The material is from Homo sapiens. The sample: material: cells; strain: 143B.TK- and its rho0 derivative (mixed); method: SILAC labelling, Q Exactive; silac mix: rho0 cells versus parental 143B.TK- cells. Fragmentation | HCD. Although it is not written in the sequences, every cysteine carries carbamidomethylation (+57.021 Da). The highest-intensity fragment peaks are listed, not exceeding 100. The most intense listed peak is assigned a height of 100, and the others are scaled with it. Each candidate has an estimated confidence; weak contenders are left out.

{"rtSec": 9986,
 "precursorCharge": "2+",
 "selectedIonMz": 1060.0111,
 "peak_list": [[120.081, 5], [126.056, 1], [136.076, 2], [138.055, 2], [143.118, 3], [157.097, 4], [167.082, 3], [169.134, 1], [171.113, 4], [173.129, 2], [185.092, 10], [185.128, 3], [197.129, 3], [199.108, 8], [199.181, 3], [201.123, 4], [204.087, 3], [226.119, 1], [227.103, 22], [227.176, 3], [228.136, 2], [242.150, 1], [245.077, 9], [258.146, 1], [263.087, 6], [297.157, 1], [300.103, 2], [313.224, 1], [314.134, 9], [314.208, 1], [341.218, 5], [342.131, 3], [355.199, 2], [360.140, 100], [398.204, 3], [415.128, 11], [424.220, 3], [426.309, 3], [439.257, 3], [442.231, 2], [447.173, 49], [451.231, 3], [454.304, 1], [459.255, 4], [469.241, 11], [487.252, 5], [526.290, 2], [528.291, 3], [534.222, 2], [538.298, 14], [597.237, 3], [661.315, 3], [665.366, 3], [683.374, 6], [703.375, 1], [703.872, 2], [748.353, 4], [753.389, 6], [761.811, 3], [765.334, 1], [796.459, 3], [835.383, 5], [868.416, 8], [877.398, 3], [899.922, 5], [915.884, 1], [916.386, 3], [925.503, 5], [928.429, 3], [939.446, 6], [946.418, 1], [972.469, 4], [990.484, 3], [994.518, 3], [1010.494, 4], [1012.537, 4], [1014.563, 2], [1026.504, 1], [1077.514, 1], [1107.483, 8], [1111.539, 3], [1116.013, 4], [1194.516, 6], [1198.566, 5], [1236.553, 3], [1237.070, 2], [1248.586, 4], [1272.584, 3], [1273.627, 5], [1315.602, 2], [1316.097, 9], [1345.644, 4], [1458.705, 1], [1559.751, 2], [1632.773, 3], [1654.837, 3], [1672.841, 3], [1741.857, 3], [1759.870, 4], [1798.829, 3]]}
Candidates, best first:
* SLGTGAPVIESPYGETISPED (very strong)
Monoisotopic mass: 2118.0005 Da
Matched intensity: 63%
Bonds covered: 12 of 20
Protein: Cleavage stimulation factor subunit 2 (CSTF2, P33240)
Taxon: Homo sapiens
Measured neutral mass: 2118.008 Da
Residues the ladder does not order: S1-L2, T4-A6, P7-V8, P12-E15, E20-D21
Ions assigned:
- 263.087: y2
- 360.140: y3
- 447.173: y4
- 1107.483: y10
- 1194.516: y11
- 1632.773: y15
- 201.123: b2
- 258.146: b3
- 487.252: b6
- 683.374: b8
- 796.459: b9
- 925.503: b10
- 1012.537: b11
- 1458.705: b15
- 1559.751: b16
- 1672.841: b17
- 1759.870: b18
- 245.077: y2-H2O
- 342.131: y3-H2O
- 398.204: b5-H2O
- 469.241: b6-H2O
- 665.366: b8-H2O
- 994.518: b11-H2O
- 1654.837: b17-H2O
- 1741.857: b18-H2O
- 173.129: a2
- 459.255: a6
- 143.118: LG-CO internal
- 157.097: SP-CO internal
- 167.082: SP-H2O internal
- 169.134: PV-CO internal
- 171.113: LG internal
- 185.092: SP internal
- 197.129: PV internal
- 199.108: PE-CO internal
- 226.119: GAP internal
- 227.103: PE internal
- 314.134: ESP internal
- 439.257: PVIE internal
- 526.290: PVIES internal
- 661.315: PYGETI internal
- 136.076: immonium Y